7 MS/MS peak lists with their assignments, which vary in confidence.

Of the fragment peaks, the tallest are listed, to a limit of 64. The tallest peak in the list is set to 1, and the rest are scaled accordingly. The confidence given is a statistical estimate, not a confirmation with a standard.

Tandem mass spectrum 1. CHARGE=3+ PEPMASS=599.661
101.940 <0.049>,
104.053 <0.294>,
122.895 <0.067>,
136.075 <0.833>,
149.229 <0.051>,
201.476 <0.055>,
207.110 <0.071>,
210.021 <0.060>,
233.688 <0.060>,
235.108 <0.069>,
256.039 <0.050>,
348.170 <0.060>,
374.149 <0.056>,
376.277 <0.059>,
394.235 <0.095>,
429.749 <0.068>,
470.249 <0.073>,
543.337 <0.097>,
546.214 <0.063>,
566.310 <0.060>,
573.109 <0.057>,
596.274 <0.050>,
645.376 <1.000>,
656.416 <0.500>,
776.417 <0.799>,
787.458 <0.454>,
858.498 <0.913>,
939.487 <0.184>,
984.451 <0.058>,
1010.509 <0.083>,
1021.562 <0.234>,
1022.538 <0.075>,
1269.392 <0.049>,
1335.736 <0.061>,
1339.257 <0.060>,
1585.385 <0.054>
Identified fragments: 645.376 y4, 776.417 y5 +M, 939.487 y6 +Y, 470.249 y6^2+, 1010.509 y7 +A, 543.337 b3 +[+229.1629]-VVD, 656.416 b4 +L, 787.458 b5 +M, 858.498 b6 +A, 1021.562 b7 +Y, 235.108 AY internal, 104.053 imm M, 136.075 imm Y
Shortlist: {"[+229.1629]-VVDLMAYMAS[-18.0106]K[+229.1629]E": "65%", "[+229.1629]-VVDLMAYMASK[+229.1629]E[-18.0106]": "20%"}
Precursor neutral mass: 1795.961 Da

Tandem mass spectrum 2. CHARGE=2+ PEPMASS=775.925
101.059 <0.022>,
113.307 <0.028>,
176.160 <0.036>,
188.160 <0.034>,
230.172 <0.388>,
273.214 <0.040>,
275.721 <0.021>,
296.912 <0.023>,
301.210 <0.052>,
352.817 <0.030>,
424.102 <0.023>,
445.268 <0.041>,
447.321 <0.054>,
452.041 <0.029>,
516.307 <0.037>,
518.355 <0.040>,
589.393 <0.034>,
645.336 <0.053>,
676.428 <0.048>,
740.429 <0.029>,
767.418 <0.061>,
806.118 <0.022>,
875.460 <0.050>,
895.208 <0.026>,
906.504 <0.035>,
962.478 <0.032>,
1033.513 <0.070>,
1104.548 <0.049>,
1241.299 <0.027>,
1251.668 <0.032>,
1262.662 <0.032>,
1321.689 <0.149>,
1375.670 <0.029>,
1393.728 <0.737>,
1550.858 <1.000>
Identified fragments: 447.321 y2 +K[+229.1629]A, 518.355 y3 +A, 589.393 y4 +A, 676.428 y5 +S, 906.504 y7 +TE, 301.210 b1 +[+229.1629]-A, 445.268 b3 +GS, 516.307 b4 +A, 645.336 b5 +E, 962.478 b8 +TES, 1033.513 b9 +A, 1104.548 b10 +A, 273.214 a1, 767.418 precursor-NH3^2+, 1550.858 precursor, 230.172 intact tag
Shortlist: {"[+229.1629]-AGSAETESAAK[+229.1629]A": "99%"}
Mods: a TMT 6/10/11-plex tag on the N-terminus and a TMT 6/10/11-plex tag on K11
Precursor neutral mass: 1549.835 Da

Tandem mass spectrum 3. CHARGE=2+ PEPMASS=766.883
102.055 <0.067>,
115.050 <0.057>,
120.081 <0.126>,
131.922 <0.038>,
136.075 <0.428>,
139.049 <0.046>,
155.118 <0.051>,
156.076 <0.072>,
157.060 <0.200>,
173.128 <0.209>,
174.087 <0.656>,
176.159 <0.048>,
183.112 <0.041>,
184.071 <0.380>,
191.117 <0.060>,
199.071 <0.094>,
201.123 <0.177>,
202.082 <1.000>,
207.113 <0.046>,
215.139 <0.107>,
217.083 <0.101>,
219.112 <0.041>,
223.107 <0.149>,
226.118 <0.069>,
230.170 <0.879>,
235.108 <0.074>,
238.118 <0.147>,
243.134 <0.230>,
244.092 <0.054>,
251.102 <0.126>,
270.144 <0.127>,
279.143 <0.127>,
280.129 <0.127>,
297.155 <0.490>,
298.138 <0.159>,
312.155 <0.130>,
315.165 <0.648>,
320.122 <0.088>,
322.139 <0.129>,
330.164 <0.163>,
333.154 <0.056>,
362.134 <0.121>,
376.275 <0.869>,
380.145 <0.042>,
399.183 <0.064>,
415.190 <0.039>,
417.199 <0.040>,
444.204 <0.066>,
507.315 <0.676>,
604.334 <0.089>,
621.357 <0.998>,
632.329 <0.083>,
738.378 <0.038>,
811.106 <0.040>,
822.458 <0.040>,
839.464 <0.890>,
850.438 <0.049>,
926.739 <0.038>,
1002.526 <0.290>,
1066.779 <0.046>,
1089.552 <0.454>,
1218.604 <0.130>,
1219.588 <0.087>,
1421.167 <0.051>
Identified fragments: 376.275 y1 +K[+229.1629], 507.315 y2 +M, 621.357 y3 +N, 839.464 y5 +AF, 1002.526 y6 +Y, 1089.552 y7 +S, 1218.604 y8 +E, 202.082 b2 +NS, 315.165 b3 +L, 444.204 b4 +E, 604.334 y3-NH3, 184.071 b2-H2O, 297.155 b3-H2O, 298.138 b3-NH3, 174.087 a2, 173.128 SL-CO internal, 183.112 SL-H2O internal, 191.117 AF-CO internal, 199.071 ES-H2O internal, 201.123 SL internal, 207.113 YA-CO internal, 215.139 LE-CO internal, 217.083 ES internal, 219.112 AF internal, 223.107 SY-CO internal, 235.108 YA internal, 243.134 LE internal, 251.102 SY internal, 312.155 SLE-H2O internal, 322.139 SYA internal, 330.164 SLE internal, 333.154 AFN internal, 362.134 ESY-H2O internal, 380.145 ESY internal, 417.199 SLES internal, 102.055 imm E, 120.081 imm F, 136.075 imm Y, 230.170 intact tag
Shortlist: {"NSLESYAFNMK[+229.1629]": "99%"}
Mods: a TMT 6/10/11-plex tag on K11
Precursor neutral mass: 1531.751 Da

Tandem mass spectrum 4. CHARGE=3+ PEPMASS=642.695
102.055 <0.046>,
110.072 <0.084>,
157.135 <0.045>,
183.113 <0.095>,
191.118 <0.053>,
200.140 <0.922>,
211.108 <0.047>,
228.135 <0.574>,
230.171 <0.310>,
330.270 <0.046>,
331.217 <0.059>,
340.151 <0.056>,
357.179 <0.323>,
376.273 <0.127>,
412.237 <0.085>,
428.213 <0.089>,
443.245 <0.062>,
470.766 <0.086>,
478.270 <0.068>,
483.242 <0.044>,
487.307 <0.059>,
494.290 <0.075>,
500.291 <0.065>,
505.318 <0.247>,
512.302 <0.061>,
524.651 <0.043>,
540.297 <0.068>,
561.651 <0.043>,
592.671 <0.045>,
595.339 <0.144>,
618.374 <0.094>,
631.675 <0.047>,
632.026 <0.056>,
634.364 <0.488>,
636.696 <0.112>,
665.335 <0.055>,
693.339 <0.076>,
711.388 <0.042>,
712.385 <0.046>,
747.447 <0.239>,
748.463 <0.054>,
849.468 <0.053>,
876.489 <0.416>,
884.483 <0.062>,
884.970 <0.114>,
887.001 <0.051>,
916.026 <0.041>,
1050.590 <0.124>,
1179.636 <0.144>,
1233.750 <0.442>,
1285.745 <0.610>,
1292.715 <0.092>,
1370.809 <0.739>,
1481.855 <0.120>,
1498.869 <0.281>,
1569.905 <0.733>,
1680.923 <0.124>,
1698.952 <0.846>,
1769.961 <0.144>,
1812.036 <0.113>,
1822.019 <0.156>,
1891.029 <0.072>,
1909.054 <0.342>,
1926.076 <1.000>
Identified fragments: 376.273 y1 +K[+229.1629], 505.318 y2 +E, 634.364 y3 +E, 747.447 y4 +L, 876.489 y5 +E, 1233.750 y6 +K[+229.1629], 1370.809 y7 +H, 1498.869 y8 +Q, 1569.905 y9 +A, 1698.952 y10 +E, 1812.036 y11 +L, 228.135 b2 +NL, 357.179 b3 +E, 428.213 b4 +A, 693.339 b6 +QH, 1050.590 b7 +K[+229.1629], 1179.636 b8 +E, 1292.715 b9 +L, 711.388 b10^2+ +E, 487.307 y2-H2O, 1481.855 y8-NH3, 1680.923 y10-H2O, 211.108 b2-NH3, 340.151 b3-NH3, 200.140 a2, 665.335 a6, 636.696 precursor-H2O^3+, 1926.076 precursor, 102.055 imm E, 110.072 imm H, 230.171 intact tag
Shortlist: {"NLEAQHK[+229.1629]ELEEK[+229.1629]": "99%"}
Mods: a TMT 6/10/11-plex tag on K7 and a TMT 6/10/11-plex tag on K12
Precursor neutral mass: 1925.063 Da

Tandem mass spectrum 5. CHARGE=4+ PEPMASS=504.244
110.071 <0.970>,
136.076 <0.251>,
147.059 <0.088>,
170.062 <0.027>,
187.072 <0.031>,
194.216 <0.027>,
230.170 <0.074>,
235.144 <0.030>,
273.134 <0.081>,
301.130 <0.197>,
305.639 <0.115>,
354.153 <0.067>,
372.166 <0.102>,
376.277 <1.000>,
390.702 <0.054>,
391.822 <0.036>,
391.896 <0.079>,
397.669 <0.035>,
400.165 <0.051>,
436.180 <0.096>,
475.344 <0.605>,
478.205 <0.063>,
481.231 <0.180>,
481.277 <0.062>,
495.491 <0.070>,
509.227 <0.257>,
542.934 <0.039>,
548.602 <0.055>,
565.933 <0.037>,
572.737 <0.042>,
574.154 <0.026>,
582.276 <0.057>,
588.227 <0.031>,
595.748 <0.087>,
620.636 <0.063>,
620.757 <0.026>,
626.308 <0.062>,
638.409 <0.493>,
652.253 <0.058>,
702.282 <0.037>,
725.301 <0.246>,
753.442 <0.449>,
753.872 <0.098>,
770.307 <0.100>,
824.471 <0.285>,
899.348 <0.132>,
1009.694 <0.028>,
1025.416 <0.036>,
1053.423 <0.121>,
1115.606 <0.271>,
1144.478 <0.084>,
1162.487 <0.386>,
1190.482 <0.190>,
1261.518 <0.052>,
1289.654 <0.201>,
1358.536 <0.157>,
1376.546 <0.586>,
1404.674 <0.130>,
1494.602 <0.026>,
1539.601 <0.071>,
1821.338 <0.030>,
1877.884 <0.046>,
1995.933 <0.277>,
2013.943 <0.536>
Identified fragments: 376.277 y1 +K[+229.1629], 475.344 y2 +V, 638.409 y3 +Y, 753.442 y4 +D, 824.471 y5 +A, 1115.606 y8 +PGH, 1289.654 y9 +C[+71.0371], 1404.674 y10 +D, 301.130 b2 +HY, 372.166 b3 +A, 509.227 b4 +H, 305.639 b5^2+ +T, 725.301 b6 +D, 899.348 b7 +C[+71.0371], 1053.423 b9 +PG, 1190.482 b10 +H, 595.748 b10^2+, 1261.518 b11 +A, 1376.546 b12 +D, 1539.601 b13 +Y, 770.307 b13^2+, 354.153 b3-H2O, 1358.536 b12-H2O, 273.134 a2, 481.231 a4, 1162.487 a10, 2013.943 precursor, 187.072 AD internal, 478.205 PGHAD internal, 110.071 imm H, 136.076 imm Y, 230.170 intact tag
Shortlist: {"HYAHTDC[+71.0371]PGHADYVK[+229.1629]": "90%"}
Mods: propionamide on C7 and a TMT 6/10/11-plex tag on K15
Precursor neutral mass: 2012.947 Da

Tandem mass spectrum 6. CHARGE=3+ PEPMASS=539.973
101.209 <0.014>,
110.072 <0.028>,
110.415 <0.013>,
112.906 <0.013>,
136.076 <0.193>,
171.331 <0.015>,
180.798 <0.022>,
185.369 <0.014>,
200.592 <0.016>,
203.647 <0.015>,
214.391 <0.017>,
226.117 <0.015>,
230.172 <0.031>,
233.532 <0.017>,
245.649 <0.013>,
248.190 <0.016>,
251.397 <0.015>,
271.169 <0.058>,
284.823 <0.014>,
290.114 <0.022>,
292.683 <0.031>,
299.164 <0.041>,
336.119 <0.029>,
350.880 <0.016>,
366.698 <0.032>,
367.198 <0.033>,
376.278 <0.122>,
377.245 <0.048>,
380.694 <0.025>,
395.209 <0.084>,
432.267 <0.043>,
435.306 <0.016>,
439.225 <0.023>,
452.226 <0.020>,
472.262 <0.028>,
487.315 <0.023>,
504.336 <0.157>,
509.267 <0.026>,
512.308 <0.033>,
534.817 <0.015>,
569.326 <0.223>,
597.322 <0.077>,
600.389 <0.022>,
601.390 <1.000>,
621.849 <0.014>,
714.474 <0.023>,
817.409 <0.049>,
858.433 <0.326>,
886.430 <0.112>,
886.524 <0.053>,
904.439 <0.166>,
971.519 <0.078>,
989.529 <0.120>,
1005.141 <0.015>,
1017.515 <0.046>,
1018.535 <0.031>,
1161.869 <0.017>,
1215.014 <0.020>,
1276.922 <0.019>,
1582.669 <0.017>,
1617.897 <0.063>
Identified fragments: 376.278 y1 +K[+229.1629], 504.336 y2 +Q, 601.390 y3 +P, 714.474 y4 +L, 886.524 y6 +GS[+27.9949], 432.267 b2 +[+229.1629]-TT, 569.326 b3 +H, 366.698 b4^2+ +Y, 395.209 b5^2+ +G, 904.439 b6 +S[+27.9949], 1017.515 b7 +L, 509.267 b7^2+, 487.315 y2-NH3, 292.683 y3-NH3^2+, 886.430 b6-H2O, 989.529 a7, 1617.897 precursor, 226.117 PQ internal, 336.119 YGS[+27.9949] internal, 110.072 imm H, 136.076 imm Y, 230.172 intact tag
Shortlist: {"[+229.1629]-TTHYGS[+27.9949]LPQK[+229.1629]": "85%"}
Mods: a TMT 6/10/11-plex tag on the N-terminus, formylation on S6 and a TMT 6/10/11-plex tag on K10
Precursor neutral mass: 1616.897 Da

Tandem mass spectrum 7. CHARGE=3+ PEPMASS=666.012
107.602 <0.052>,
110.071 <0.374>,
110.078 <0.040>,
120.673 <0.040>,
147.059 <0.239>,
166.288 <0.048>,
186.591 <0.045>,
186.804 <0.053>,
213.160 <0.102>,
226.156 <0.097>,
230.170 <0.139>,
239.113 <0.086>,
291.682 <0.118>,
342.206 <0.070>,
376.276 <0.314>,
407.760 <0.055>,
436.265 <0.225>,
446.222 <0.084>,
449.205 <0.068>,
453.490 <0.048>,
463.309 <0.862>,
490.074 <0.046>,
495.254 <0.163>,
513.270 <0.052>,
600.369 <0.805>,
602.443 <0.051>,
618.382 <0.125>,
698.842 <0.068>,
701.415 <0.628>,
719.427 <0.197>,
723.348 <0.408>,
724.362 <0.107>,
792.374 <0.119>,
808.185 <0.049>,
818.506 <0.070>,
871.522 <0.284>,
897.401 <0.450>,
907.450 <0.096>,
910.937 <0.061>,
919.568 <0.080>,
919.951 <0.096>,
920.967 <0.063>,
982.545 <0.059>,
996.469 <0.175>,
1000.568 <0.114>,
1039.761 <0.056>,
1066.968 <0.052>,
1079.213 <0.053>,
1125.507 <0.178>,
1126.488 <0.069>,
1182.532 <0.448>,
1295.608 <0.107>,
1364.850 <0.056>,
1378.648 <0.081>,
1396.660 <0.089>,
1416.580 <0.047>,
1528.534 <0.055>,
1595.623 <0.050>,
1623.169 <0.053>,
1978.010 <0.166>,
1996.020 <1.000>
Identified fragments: 376.276 y1 +K[+229.1629], 463.309 y2 +S, 600.369 y3 +H, 701.415 y4 +T, 871.522 y6 +GL, 436.265 y6^2+, 1000.568 y7 +Q[+0.9840], 723.348 b4, 897.401 b5 +C[+71.0371], 996.469 b6 +V, 1125.507 b7 +Q[+0.9840], 1182.532 b8 +G, 1295.608 b9 +L, 1396.660 b10 +T, 291.682 y3-H2O^2+, 342.206 y4-H2O^2+, 982.545 y7-H2O, 1378.648 b10-H2O, 1996.020 precursor, 239.113 TH internal, 110.071 imm H, 230.170 intact tag
Shortlist: {"[+229.1629]-YNTDC[+71.0371]VQ[+0.9840]GLTHSK[+229.1629]": "99%"}
Mods: a TMT 6/10/11-plex tag on the N-terminus, propionamide on C5, deamidation on Q7 and a TMT 6/10/11-plex tag on K13
Precursor neutral mass: 1995.014 Da

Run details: The sample derives from Mus musculus. The study asks how loss of fatty acid 2-hydroxylase (FA2H), the cause of spastic paraplegia 35, changes the protein make-up of central nervous system myelin. Brain myelin from wild-type and FA2H knockout mice aged 6, 13 and 17 months was compared by TMT-labelled quantitative proteomics. Cleaved with trypsin. The instrument used was LTQ Orbitrap Velos. Fragments with a clear isotope pattern were recalculated as singly charged ions.